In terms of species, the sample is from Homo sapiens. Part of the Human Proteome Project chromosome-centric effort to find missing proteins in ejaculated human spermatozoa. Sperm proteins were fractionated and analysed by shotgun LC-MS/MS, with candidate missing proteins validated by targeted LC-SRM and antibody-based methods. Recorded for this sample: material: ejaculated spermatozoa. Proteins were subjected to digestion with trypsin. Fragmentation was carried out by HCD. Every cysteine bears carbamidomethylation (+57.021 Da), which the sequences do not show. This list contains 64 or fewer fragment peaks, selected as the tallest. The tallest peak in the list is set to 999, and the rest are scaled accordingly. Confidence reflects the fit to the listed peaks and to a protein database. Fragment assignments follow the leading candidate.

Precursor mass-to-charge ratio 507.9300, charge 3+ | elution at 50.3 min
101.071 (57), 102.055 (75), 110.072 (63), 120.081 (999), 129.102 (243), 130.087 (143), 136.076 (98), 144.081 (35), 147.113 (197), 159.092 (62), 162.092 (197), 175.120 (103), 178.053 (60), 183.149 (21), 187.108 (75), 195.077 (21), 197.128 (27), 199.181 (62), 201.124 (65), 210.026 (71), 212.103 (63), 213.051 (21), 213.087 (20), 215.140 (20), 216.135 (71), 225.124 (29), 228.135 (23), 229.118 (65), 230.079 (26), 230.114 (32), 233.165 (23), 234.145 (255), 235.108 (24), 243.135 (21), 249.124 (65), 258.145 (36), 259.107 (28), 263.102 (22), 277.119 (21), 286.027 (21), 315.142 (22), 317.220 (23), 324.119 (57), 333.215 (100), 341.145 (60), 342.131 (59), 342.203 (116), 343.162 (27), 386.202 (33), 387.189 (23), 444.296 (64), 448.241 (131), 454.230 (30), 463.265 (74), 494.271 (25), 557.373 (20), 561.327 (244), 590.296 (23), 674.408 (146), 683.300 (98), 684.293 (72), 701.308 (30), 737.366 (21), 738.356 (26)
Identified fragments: 147.11 y1 | 234.15 y2 | 333.22 y3 | 448.24 y4 | 561.33 y5 | 674.41 y6 | 230.11 b2 | 701.31 b6 | 129.10 y1-H2O | 130.09 y1-NH3 | 216.14 y2-H2O | 212.10 b2-H2O | 213.09 b2-NH3 | 341.15 b3-H2O | 342.13 b3-NH3 | 454.23 b4-H2O | 683.30 b6-H2O | 684.29 b6-NH3 | 101.07 a1 | 187.11 VS internal | 201.12 LD-CO internal | 215.14 EL-CO internal | 225.12 EL-H2O internal | 228.14 LN internal | 229.12 LD internal | 230.08 ND internal | 235.11 DF-CO internal | 243.14 EL internal | 263.10 DF internal | 342.20 LLD internal | 343.16 LND internal | 102.06 imm E | 120.08 imm F
Candidates, best first:
1. QTELNDFLLDVSK, probability 99%
PTMs: none | Formula: C67H108N16O24 | Backbone bonds with an ion: 8 of 12 | Protein: cAMP and cAMP-inhibited cGMP 3',5'-cyclic phosphodiesterase 10A (PDE10A, Q9Y233) | Species: Homo sapiens | Order not shown by the fragments: Q1-T2, E3-D6